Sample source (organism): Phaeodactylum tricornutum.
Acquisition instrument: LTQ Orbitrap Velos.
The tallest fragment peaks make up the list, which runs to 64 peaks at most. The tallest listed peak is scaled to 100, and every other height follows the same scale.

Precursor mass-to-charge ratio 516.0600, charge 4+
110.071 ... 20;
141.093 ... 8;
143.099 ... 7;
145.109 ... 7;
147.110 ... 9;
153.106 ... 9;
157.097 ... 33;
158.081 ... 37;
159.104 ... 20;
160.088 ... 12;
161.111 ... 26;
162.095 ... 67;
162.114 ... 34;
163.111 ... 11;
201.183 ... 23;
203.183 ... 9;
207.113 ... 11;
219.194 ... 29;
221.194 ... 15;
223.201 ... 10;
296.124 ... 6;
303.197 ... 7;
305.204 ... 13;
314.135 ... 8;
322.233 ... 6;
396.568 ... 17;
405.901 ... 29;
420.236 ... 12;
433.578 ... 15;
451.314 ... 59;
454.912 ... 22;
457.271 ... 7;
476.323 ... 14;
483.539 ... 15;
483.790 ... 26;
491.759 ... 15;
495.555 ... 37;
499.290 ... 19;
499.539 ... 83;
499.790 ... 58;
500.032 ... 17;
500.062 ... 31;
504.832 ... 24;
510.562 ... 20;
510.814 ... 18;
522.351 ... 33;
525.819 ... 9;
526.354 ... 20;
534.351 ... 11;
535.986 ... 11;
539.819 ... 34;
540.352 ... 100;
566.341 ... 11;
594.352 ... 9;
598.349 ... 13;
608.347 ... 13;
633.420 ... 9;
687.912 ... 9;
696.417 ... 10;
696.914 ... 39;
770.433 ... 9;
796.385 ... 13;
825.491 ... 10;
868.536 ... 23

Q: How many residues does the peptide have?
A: Length: 11 residues.

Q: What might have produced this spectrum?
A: [iTRAQ8plex]-TLK[iTRAQ8plex]GAPTDM[Oxidation]AK[iTRAQ8plex] (near certain)

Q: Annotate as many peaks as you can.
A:
internal PTD-18: 296.124
internal PTD: 314.135
y1: 451.314
b3(2+): 476.323
y6(2+): 491.759
parent-64(4+): 500.062
b4(2+): 504.832
y2: 522.351
b5(2+): 540.352
b8-18(2+): 687.912
b8(2+): 696.914
b9(2+): 770.433

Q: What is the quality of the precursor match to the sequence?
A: Theory gives m/z 516.0590; the error is then +2.0 ppm.

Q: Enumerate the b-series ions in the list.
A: b3, b4, b5, b8 and b9.

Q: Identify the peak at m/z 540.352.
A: The peak at m/z 540.352 is b5(2+): the first 5 residues (TLKGA), charge 2+.